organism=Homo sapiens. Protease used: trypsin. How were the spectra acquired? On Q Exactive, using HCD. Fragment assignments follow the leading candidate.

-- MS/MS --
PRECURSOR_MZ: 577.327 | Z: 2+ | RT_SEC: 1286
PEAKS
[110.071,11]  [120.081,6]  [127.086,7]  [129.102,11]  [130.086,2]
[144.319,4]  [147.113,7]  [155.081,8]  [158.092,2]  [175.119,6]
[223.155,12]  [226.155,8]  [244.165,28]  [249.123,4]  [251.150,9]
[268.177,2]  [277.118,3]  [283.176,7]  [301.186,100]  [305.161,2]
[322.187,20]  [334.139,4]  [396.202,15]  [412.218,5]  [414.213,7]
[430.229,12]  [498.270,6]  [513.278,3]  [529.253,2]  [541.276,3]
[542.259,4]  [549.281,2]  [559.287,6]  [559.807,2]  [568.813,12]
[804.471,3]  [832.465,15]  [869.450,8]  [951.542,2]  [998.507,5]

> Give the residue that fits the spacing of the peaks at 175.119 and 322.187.
The distance between the peaks is 147.068, which fits the residue mass of phenylalanine (F), 147.068.

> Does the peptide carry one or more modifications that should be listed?
No, there is none to report.

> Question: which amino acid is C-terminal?
Arginine (R).

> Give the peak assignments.
- 175.119: y1 +R
- 322.187: y2 +F
- 869.450: y7
- 513.278: y8^2 +R
- 832.465: b7
- 158.092: y1-NH3
- 305.161: y2-NH3
- 268.177: b2-NH3
- 804.471: a7
- 568.813: precursor-NH3^2
- 120.081: imm(F)

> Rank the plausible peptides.
KRGTFIEFR, 0.99

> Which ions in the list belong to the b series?
b7.

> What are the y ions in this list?
y1, y2, y7 and y8.

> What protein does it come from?
Phosphomannomutase 1 (PMM1, Q92871), residues 124 to 132; the same sequence is also encoded elsewhere (other genes: 1).

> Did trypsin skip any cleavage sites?
2; cleavage was missed after K1 and R2.